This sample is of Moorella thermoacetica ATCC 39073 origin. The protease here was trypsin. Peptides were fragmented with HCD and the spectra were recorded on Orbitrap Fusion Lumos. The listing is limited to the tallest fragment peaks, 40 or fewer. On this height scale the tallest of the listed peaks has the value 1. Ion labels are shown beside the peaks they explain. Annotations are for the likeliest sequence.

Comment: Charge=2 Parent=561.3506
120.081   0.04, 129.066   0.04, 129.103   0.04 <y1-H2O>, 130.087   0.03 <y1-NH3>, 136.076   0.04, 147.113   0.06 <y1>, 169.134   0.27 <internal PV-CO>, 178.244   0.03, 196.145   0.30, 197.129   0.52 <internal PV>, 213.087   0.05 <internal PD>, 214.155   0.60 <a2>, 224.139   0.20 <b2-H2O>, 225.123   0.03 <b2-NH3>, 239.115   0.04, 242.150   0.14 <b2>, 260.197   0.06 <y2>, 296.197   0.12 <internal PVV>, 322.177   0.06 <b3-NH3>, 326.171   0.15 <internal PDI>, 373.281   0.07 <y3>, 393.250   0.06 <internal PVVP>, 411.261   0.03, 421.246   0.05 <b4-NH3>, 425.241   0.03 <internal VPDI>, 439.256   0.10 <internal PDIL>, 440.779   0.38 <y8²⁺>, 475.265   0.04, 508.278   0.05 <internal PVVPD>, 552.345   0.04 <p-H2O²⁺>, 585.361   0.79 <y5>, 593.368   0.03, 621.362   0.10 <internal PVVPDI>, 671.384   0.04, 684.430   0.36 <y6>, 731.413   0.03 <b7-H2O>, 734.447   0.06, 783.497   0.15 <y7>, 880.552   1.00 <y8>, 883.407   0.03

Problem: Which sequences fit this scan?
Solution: QLPVVPDILK
Certainty: near certain

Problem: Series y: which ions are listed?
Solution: y1, y2, y3, y5, y6, y7 and y8.

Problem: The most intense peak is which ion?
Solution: m/z 880.552 is labelled y8, which refers to the last 8 residues (PVVPDILK), charge 1+.

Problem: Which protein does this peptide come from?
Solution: Hydantoinase/oxoprolinase (Moth_0990, Q2RJT4), residues 207 to 216 (shared; other genes: 1).

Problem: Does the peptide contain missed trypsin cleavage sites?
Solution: None.